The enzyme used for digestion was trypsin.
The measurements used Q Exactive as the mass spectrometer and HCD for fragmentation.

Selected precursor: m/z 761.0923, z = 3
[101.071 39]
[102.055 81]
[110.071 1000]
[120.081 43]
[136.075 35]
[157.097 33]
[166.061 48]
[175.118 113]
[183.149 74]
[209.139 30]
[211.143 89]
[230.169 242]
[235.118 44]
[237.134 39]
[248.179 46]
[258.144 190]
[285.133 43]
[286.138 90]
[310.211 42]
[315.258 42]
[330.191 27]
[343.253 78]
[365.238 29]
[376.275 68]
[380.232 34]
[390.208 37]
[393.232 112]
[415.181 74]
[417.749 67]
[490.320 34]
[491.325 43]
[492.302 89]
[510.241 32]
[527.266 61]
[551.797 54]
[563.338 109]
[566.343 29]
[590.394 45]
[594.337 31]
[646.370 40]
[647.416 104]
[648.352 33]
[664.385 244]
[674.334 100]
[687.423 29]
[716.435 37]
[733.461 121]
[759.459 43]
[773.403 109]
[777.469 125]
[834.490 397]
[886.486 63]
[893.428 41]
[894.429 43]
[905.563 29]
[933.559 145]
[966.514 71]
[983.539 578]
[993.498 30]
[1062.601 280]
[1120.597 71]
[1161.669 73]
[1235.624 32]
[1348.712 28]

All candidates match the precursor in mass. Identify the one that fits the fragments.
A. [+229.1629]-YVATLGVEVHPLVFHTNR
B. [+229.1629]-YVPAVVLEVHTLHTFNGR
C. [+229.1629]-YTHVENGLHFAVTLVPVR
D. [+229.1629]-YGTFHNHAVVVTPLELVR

Candidate A.

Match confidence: 99%
Fragment ions:
imm. E: 102.055
imm. H: 110.071
imm. F: 120.081
imm. Y: 136.075
internal-GV: 157.097
y1: 175.118
internal-PL-CO: 183.149
internal-VH-CO: 209.139
internal-PL: 211.143
cleaved tag: 230.169
internal-HP: 235.118
internal-VH: 237.134
internal-FH: 285.133
internal-GVE: 286.138
internal-PLV: 310.211
a1: 365.238
y3: 390.208
b1: 393.232
b2: 492.302
y4-NH3: 510.241
y4: 527.266
y9-H2O++: 551.797
b3: 563.338
internal-PLVFH: 594.337
b4-H2O: 646.370
b4: 664.385
y5: 674.334
b5-H2O: 759.459
y6: 773.403
b5: 777.469
b6: 834.490
y7: 886.486
a7: 905.563
b7: 933.559
y8-NH3: 966.514
y8: 983.539
b8: 1062.601
y9: 1120.597
b9: 1161.669
y11: 1348.712